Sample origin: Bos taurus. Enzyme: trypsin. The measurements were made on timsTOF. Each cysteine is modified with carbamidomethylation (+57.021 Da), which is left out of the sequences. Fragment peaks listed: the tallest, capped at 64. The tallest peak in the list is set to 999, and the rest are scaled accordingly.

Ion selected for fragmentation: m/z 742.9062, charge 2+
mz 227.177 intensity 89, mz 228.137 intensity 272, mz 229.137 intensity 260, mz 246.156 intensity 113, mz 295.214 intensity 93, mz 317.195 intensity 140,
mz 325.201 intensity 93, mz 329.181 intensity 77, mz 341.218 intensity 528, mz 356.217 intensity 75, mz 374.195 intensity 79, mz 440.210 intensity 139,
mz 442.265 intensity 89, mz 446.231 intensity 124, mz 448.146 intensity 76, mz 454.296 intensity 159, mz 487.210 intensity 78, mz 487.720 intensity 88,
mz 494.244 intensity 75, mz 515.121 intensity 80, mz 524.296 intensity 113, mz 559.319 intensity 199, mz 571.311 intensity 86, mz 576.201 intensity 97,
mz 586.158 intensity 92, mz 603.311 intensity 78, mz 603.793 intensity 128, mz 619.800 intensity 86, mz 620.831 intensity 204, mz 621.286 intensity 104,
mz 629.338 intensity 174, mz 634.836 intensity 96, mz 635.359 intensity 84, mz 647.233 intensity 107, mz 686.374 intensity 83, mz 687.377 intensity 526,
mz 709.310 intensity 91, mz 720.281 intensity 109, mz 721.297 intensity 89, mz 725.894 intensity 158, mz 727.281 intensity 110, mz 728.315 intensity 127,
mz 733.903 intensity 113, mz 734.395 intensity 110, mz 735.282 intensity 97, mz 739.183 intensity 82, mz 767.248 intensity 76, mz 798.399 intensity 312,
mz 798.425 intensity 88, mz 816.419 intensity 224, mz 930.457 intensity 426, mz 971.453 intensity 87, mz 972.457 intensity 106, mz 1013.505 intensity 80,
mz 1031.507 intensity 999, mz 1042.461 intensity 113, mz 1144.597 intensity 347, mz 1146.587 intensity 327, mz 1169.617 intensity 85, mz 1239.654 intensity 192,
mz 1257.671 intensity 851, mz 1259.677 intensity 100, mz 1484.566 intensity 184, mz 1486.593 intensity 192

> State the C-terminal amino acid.
Arginine, symbol R.

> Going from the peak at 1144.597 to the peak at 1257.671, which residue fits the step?
The difference is 113.074, which corresponds to leucine or isoleucine (L/I), residue mass 113.084.

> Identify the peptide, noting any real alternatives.
NILLTNEQLEAAR (99%)

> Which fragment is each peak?
internal IL = 227.177, b2 = 228.137, y2 = 246.156, y3 = 317.195, internal LTN = 329.181, b3 = 341.218, internal LLTN = 442.265, y4 = 446.231, b4 = 454.296, y5 = 559.319, y11-NH3++ = 620.831, y11++ = 629.338, y6 = 687.377, precursor-H2O++ = 733.903, precursor-NH3++ = 734.395, y7-H2O = 798.399, b7 = 798.425, y7 = 816.419, y8 = 930.457, y9-H2O = 1013.505, y9 = 1031.507, y10 = 1144.597, b11 = 1239.654, y11 = 1257.671